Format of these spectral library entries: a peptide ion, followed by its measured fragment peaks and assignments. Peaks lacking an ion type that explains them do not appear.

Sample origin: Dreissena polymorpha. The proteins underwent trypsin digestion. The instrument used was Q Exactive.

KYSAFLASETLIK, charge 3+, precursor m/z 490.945
120.081 (1.000) "Imm-F";
129.102 (0.458) "y1-H2O";
130.086 (0.180) "y1-NH3";
136.075 (0.153) "Imm-Y";
147.112 (0.300) "y1";
159.076 (0.327) "internal-SA";
215.139 (0.144) "internal-TL";
217.082 (0.113) "internal-SE";
260.196 (0.324) "y2";
292.164 (0.069) "b2";
300.118 (0.263) "internal-SET-H2O";
306.143 (0.188) "internal-SAF";
318.129 (0.224) "internal-SET";
373.280 (0.120) "y3";
431.213 (0.177) "internal-SETL";
450.233 (0.256) "b4";
474.325 (0.245) "y4";
569.309 (0.300) "a5";
579.292 (0.178) "b5-H2O";
597.305 (0.882) "b5";
603.369 (0.188) "y5";
690.402 (0.660) "y6";
710.384 (0.368) "b6";
743.429 (0.153) "y7-H2O";
761.439 (0.592) "y7"
Match probability: 0.99

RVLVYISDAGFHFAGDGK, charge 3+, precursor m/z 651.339
136.076 (0.486) "Imm-Y";
147.113 (0.226) "y1";
186.124 (0.154) "y2-H2O";
204.134 (0.833) "y2";
257.140 (0.206) "internal-FH-CO";
285.135 (0.513) "internal-FH";
366.178 (0.219) "y7(2+)";
376.181 (0.108) "y4";
447.221 (0.274) "y5";
468.328 (0.525) "b4";
503.740 (0.182) "y10(2+)";
594.290 (0.454) "y6";
603.397 (0.184) "a5";
631.394 (1.000) "b5";
679.864 (0.232) "b12(2+)";
716.482 (0.116) "a6";
744.479 (0.239) "b6";
874.943 (0.190) "b16(2+)";
875.442 (0.261) "b16(2+) isotope";
935.444 (0.212) "y9";
946.534 (0.761) "b8";
1074.588 (0.418) "b10";
1193.676 (0.375) "a11";
1208.538 (0.243) "y12";
1221.665 (0.521) "b11"
Match probability: 0.99